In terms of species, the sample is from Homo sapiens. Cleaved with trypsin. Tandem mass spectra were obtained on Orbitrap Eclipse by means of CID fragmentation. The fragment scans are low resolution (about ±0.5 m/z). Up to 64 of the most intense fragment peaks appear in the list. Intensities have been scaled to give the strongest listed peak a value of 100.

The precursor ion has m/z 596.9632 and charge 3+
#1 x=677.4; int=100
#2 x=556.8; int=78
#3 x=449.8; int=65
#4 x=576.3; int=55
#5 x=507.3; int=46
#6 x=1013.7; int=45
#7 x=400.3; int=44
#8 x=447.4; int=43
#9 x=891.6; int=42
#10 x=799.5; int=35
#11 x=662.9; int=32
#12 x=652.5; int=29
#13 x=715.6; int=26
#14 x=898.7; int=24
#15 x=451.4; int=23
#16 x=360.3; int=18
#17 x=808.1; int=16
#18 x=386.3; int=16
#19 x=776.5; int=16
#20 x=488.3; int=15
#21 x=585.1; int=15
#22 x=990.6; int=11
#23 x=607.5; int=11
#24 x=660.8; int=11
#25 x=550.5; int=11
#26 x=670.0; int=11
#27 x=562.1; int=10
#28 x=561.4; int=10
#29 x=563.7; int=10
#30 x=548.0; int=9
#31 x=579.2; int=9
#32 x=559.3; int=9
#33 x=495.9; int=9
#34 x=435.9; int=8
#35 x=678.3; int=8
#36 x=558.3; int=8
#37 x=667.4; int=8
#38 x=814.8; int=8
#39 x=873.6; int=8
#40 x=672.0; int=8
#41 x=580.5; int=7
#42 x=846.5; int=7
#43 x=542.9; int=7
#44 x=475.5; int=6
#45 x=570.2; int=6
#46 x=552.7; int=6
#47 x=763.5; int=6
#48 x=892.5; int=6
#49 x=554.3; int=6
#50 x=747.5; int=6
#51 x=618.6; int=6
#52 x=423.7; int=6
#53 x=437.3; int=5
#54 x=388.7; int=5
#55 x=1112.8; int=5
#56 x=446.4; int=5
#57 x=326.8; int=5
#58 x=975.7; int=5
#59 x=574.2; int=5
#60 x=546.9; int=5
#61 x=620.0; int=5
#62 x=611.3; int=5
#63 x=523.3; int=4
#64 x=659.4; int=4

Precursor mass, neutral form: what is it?
With 1.00728 as the proton mass, (m/z − 1.00728) × 3 = 1787.868 Da.

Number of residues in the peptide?
Residues: 13.

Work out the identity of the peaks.
y3+ 360.3 | y4+ 447.4 | y5+ 576.3 | y6+ 677.4 | y7+ 776.5 | y8+ 891.6 | y8++ 446.4 | y9+ 990.6 | y9++ 495.9 | b2+ 523.3 | b3+ 652.5 | b4+ 799.5 | b5+ 898.7 | b6+ 1013.7 | b6++ 507.3 | b7+ 1112.8 | b7++ 556.8 | b8++ 607.5 | b9++ 672.0 | b10++ 715.6 | b12++ 808.1 | y5-NH3+ 559.3 | y6-H2O+ 659.4 | y8-H2O+ 873.6 | y8-H2O++ 437.3 | b7-H2O++ 548.0 | b9-H2O++ 662.9 | b11-H2O++ 763.5 | y6+ M+1 678.3 | y8+ M+1 892.5

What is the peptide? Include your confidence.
{"[+304.2071]-AM[+15.9949]EFVDVTESNAR": 0.99}

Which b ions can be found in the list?
b2, b3, b4, b5, b6, b7, b8, b9, b10 and b12.